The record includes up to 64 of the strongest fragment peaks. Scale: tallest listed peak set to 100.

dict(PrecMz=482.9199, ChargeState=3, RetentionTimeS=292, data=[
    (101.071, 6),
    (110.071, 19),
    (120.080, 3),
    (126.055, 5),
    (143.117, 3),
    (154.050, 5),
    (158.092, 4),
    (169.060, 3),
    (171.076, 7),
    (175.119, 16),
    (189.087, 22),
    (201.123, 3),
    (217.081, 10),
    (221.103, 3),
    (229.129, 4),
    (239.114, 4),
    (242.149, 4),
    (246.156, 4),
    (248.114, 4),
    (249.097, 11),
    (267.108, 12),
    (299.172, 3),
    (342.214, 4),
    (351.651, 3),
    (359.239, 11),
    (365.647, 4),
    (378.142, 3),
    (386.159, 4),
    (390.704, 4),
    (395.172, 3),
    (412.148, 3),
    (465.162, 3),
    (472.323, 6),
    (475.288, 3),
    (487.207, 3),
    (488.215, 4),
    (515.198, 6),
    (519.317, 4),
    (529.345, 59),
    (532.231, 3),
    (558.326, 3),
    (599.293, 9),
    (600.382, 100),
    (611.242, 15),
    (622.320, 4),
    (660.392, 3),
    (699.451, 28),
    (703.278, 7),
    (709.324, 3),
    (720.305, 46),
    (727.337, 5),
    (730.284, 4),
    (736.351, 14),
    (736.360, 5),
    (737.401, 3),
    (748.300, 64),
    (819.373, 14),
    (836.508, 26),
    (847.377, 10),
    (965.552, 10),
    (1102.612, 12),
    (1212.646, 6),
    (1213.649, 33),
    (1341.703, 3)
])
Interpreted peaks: 101.071 imm Q | 110.071 imm H | 158.092 y1-NH3 | 175.119 y1 | 189.087 a2 | 217.081 b2 | 229.129 y2-NH3 | 239.114 int(HE-CO) | 242.149 int(AGL) | 246.156 y2 | 249.097 int(HE-H2O) | 267.108 int(HE) | 342.214 y3-NH3 | 359.239 y3 | 365.647 b6-H2O²⁺ | 472.323 y4 | 488.215 b9²⁺ | 529.345 y5 | 600.382 y6 | 611.242 b5 | 699.451 y7 | 720.305 a6 | 730.284 b6-H2O | 748.300 b6 | 836.508 y8 | 965.552 y9 | 1102.612 y10 | 1213.649 y11-NH3 | 1341.703 y12-H2O
Leading candidate: SEQHEHVAGLLAR - 99%
Elemental formula: C61H99N21O20
Mass error: +0.2 ppm
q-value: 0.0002
Residues whose order the peaks leave open: S1-E2

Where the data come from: Proteins were proteolysed with trypsin. Tandem mass spectra were obtained on Orbitrap Fusion Lumos.